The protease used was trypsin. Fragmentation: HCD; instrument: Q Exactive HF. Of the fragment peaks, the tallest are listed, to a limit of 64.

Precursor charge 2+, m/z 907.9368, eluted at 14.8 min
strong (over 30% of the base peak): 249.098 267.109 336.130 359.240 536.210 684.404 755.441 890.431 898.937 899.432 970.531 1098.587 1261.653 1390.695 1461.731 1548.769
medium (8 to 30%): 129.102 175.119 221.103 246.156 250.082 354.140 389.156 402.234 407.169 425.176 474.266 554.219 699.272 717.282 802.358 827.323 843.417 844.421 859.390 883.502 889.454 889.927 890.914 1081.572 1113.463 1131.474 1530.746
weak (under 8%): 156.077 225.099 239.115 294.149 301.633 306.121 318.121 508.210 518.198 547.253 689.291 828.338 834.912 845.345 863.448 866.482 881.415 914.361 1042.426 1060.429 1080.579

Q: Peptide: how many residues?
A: It contains 16 residues.

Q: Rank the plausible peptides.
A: EHSAEYQSQAPIDLAR 99%

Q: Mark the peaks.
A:
267.109: b2
1548.769: y14
684.404: y6
970.531: y9
249.098: b2-H2O
1261.653: y11
1098.587: y10
359.240: y3
899.432: parent-NH3^2
1390.695: y12
536.210: b5-H2O
1461.731: y13
755.441: y7
336.130: b3-H2O
898.937: parent-H2O^2
354.140: b3
175.119: y1
407.169: b4-H2O
554.219: b5
717.282: b6
883.502: y8
843.417: y15^2
699.272: b6-H2O
827.323: b7-H2O
1081.572: y10-NH3
425.176: b4
1131.474: b10
474.266: y4
246.156: y2
1113.463: b10-H2O
1530.746: y14-H2O
239.115: a2
845.345: b7
225.099: HS internal
914.361: b8-H2O
1042.426: b9-H2O
1060.429: b9
689.291: a6
1080.579: y10-H2O